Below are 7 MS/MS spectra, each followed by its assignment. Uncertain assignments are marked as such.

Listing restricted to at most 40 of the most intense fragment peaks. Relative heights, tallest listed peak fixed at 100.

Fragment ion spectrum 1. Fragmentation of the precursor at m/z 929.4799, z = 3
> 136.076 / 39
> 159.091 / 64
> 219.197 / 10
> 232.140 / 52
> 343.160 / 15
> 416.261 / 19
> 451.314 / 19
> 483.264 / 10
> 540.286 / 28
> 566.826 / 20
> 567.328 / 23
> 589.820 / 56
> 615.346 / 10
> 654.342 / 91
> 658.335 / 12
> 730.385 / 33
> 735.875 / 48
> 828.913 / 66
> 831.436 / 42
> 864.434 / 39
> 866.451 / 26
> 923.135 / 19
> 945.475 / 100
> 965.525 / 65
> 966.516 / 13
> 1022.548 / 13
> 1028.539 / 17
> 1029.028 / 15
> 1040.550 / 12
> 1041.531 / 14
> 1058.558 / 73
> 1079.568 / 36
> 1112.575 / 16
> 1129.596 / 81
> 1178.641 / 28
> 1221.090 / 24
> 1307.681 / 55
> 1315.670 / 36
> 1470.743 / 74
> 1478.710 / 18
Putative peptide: [iTRAQ8plex]-M[Oxidation]LETAVGGVEYWAINTDAQALGR with an M+1 precursor
Conf.: very high
Modified residues: an iTRAQ 8-plex tag on the N-terminus and oxidation on M1
Protein match: Cell division protein FtsZ (PTTT1_LOCUS50652, A0A8J9TYS6)
Fragment matches:
232.140	y(2) +GR
416.261	y(4) +AL
730.385	y(7) +DAQ
831.436	y(8) +T
945.475	y(9) +N
1058.558	y(10) +I
1129.596	y(11) +A
1315.670	y(12) +W
658.335	y(12) 2+
866.451	b(5)
965.525	b(6) +V
1022.548	b(7) +G
1079.568	b(8) +G
1178.641	b(9) +V
1307.681	b(10) +E
1470.743	b(11) +Y
1040.550	y(10)-H2O
1041.531	y(10)-NH3
1112.575	y(11)-NH3
923.135	p-H2O 3+
343.160	internal-GGVE
136.076	Y immonium
159.091	W immonium

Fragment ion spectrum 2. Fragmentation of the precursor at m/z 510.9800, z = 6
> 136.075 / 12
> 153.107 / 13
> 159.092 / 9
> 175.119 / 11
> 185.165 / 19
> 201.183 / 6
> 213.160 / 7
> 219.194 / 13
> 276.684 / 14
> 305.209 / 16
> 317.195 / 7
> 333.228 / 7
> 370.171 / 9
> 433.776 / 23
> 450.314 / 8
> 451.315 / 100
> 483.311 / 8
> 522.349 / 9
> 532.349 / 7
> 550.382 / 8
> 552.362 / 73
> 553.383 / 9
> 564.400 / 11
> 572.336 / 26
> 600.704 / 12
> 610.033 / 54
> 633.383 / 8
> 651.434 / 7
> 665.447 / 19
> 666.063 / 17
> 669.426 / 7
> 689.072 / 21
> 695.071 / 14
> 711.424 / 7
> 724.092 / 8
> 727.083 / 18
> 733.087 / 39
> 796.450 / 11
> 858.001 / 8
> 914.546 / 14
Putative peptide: [iTRAQ8plex]-EK[iTRAQ8plex]VTGAQVHVGIPASNVVITK[iTRAQ8plex] with an M+1 precursor
Conf.: high
Lower-ranked matches: [iTRAQ8plex]-EK[iTRAQ8plex]VTGAQVHVGIPASN[Deamidated]VVITK[iTRAQ8plex] - very low
The extra dalton could be deamidation or an isotope peak.
Modified residues: an iTRAQ 8-plex tag on the N-terminus, an iTRAQ 8-plex tag on K2 and an iTRAQ 8-plex tag on K21
Protein match: KOW domain-containing protein (PTTT1_LOCUS48903, A0A8J9TMB3)
Fragment matches for the leading candidate:
451.315	y(1) +K[iTRAQ8plex]
552.362	y(2) +T
276.684	y(2) 2+
665.447	y(3) +I
333.228	y(3) 2+
433.776	b(2) 2+ +[iTRAQ8plex]-EK[iTRAQ8plex]
483.311	b(3) 2+ +V
711.424	b(8) 2+
858.001	b(11) 2+ +HVG
572.336	b(11) 3+
914.546	b(12) 2+ +I
610.033	b(12) 3+
666.063	b(14) 3+ +PA
695.071	b(15) 3+ +S
733.087	b(16) 3+ +N
185.165	internal-VI-CO
213.160	internal-VI
370.171	internal-PASN
305.209	whole tag

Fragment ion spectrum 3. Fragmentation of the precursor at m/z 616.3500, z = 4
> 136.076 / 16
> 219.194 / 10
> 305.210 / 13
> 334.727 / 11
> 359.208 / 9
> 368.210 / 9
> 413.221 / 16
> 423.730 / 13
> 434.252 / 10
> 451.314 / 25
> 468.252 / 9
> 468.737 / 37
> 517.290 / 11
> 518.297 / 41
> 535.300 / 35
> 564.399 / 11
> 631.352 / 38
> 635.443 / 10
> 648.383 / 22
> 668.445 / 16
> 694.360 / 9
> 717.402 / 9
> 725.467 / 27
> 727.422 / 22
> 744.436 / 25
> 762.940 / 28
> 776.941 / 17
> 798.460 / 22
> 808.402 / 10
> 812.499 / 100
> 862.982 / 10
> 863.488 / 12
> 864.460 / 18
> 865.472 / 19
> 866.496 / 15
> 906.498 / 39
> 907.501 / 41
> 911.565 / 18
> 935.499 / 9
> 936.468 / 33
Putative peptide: [iTRAQ8plex]-ETISEAANK[iTRAQ8plex]YLTVQQR with an M+3 precursor
Conf.: very high
Modified residues: an iTRAQ 8-plex tag on the N-terminus and an iTRAQ 8-plex tag on K9
Protein match: Plastid lipid-associated protein/fibrillin conserved domain-containing protein (PTTT1_LOCUS54028, A0A8J9SJ76)
Fragment matches:
631.352	y(5)
744.436	y(6) +L
907.501	y(7) +Y
727.422	y(9) 2+ +NK[iTRAQ8plex]
762.940	y(10) 2+ +A
798.460	y(11) 2+ +A
862.982	y(12) 2+ +E
906.498	y(13) 2+ +S
434.252	b(1) +[iTRAQ8plex]-E
535.300	b(2) +T
648.383	b(3) +I
864.460	b(5) +SE
935.499	b(6) +A
776.941	b(9) 2+ +ANK[iTRAQ8plex]
517.290	b(2)-H2O
717.402	b(4)-H2O
136.076	Y immonium
305.210	whole tag
518.297	b(2)-H2O isotope
863.488	y(12) 2+ isotope

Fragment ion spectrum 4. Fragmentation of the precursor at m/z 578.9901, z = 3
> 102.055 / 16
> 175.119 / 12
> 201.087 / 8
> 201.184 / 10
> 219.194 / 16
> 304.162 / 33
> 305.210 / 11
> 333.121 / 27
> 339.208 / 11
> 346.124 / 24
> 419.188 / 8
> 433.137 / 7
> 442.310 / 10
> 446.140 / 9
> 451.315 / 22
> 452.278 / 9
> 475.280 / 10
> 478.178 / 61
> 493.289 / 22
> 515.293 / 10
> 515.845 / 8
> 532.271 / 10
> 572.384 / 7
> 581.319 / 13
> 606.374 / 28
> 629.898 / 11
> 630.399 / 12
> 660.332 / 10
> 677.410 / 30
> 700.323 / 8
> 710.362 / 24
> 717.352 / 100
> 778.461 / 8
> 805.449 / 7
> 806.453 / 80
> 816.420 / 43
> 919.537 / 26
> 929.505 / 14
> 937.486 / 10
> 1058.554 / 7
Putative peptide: [iTRAQ8plex]-STIAQ[Deamidated]LVGQLDER
Conf.: very high
Modified residues: an iTRAQ 8-plex tag on the N-terminus and deamidation on Q5
Fragment matches:
175.119	y(1) +R
304.162	y(2) +E
419.188	y(3) +D
532.271	y(4) +L
660.332	y(5) +Q
717.352	y(6) +G
816.420	y(7) +V
929.505	y(8) +L
1058.554	y(9) +Q[Deamidated]
493.289	b(2) +[iTRAQ8plex]-ST
606.374	b(3) +I
677.410	b(4) +A
806.453	b(5) +Q[Deamidated]
919.537	b(6) +L
700.323	y(6)-NH3
475.280	b(2)-H2O
778.461	a(5)
201.087	internal-AQ[Deamidated]
102.055	E immonium
305.210	whole tag

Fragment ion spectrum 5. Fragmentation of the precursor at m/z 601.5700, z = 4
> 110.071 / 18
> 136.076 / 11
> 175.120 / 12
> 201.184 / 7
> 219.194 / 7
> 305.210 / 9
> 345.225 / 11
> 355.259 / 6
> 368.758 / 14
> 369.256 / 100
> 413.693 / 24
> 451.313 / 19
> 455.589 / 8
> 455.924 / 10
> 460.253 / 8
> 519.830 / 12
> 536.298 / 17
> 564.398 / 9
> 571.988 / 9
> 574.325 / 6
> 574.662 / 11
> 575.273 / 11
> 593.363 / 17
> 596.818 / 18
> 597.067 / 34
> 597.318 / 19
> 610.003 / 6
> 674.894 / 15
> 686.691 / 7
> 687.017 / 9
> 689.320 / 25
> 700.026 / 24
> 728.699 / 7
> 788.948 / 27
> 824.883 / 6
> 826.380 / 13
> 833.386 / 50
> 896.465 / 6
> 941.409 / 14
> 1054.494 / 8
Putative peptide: [iTRAQ8plex]-K[iTRAQ8plex]PGFFYLDHNDDAVR with an M+1 precursor
Conf.: very high
Modified residues: an iTRAQ 8-plex tag on the N-terminus and an iTRAQ 8-plex tag on K1
Protein match: NAD(P) transhydrogenase, mitochondrial (PHATRDRAFT_23552, B7GC36)
Fragment matches:
175.120	y(1) +R
345.225	y(3) +AV
460.253	y(4) +D
575.273	y(5) +D
689.320	y(6) +N
826.380	y(7) +H
413.693	y(7) 2+
941.409	y(8) +D
1054.494	y(9) +L
833.386	y(14) 2+
369.256	b(1) 2+ +[iTRAQ8plex]-K[iTRAQ8plex]
519.830	b(4) 2+ +PGF
593.363	b(5) 2+ +F
674.894	b(6) 2+ +Y
788.948	b(8) 2+ +LD
571.988	b(9) 3+ +H
610.003	b(10) 3+ +N
686.691	b(12) 3+ +DD
824.883	y(14)-NH3 2+
596.818	p-H2O 4+
597.067	p-NH3 4+
110.071	H immonium
136.076	Y immonium
305.210	whole tag
597.318	p-NH3 4+ isotope

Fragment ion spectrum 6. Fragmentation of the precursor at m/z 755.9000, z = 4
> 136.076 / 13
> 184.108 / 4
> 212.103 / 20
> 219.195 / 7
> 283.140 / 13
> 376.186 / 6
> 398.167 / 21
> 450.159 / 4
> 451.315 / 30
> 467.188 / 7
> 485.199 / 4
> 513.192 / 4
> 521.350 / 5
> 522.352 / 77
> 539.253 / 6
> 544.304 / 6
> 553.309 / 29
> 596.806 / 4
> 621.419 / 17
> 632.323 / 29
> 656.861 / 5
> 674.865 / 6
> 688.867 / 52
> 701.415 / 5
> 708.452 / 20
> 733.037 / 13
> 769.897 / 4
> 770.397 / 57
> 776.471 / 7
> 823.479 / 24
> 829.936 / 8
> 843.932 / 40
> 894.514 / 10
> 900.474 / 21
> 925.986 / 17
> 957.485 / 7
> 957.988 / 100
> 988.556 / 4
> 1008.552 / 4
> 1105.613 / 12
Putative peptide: [iTRAQ8plex]-RAPFPDM[Oxidation]GAIYFLDPNADSVAK[iTRAQ8plex] with an M+1 precursor
Conf.: high
Modified residues: an iTRAQ 8-plex tag on the N-terminus, oxidation on M7 and an iTRAQ 8-plex tag on K22
Protein match: Uncharacterized protein (PTTT1_LOCUS38925, A0A8J9SSS8)
Fragment matches:
451.315	y(1) +K[iTRAQ8plex]
522.352	y(2) +A
621.419	y(3) +V
708.452	y(4) +S
823.479	y(5) +D
894.514	y(6) +A
1008.552	y(7) +N
1105.613	y(8) +P
553.309	y(8) 2+
776.471	b(4)
988.556	b(6) +PD
596.806	b(8) 2+ +M[Oxidation]G
632.323	b(9) 2+ +A
688.867	b(10) 2+ +I
770.397	b(11) 2+ +Y
843.932	b(12) 2+ +F
900.474	b(13) 2+ +L
957.988	b(14) 2+ +D
544.304	y(8)-H2O 2+
184.108	internal-PN-CO
212.103	internal-PN
283.140	internal-PNA
376.186	internal-FLD
398.167	internal-DPNA
485.199	internal-PNADS
136.076	Y immonium

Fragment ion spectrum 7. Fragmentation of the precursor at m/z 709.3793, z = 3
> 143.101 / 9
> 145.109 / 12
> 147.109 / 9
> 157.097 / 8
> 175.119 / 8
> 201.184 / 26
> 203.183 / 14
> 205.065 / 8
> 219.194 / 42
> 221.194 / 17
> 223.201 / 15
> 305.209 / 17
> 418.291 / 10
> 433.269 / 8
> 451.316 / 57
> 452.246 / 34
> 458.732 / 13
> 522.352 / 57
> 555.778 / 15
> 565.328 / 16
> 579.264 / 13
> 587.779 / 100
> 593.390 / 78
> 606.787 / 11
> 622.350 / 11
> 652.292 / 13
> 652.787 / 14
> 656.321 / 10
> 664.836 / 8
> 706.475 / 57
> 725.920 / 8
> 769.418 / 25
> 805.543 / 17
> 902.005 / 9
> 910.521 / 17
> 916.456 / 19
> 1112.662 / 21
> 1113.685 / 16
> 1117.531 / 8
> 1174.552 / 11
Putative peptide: [iTRAQ8plex]-M[Dioxidation]LGFMSNGM[Oxidation]VLAAK[iTRAQ8plex]
Conf.: low
Lower-ranked matches: [iTRAQ8plex]-MLGFM[Dioxidation]SNGM[Oxidation]VLAAK[iTRAQ8plex] - very low
The doubt is over which residue is modified.
Protein match: tRNA-binding domain-containing protein (PTTT1_LOCUS54512, A0A8J9X9H1)
Fragment matches for the leading candidate:
451.316	y(1) +K[iTRAQ8plex]
522.352	y(2) +A
593.390	y(3) +A
706.475	y(4) +L
805.543	y(5) +V
916.456	b(5)
1117.531	b(7) +SN
1174.552	b(8) +G

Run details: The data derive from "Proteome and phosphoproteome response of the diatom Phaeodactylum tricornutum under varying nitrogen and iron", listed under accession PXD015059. Derived from Phaeodactylum tricornutum. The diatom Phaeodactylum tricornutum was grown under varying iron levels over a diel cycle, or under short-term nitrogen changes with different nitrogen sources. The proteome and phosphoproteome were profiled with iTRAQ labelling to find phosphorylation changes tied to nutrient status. The peptides result from digestion with trypsin. These spectra were measured on LTQ Orbitrap Velos.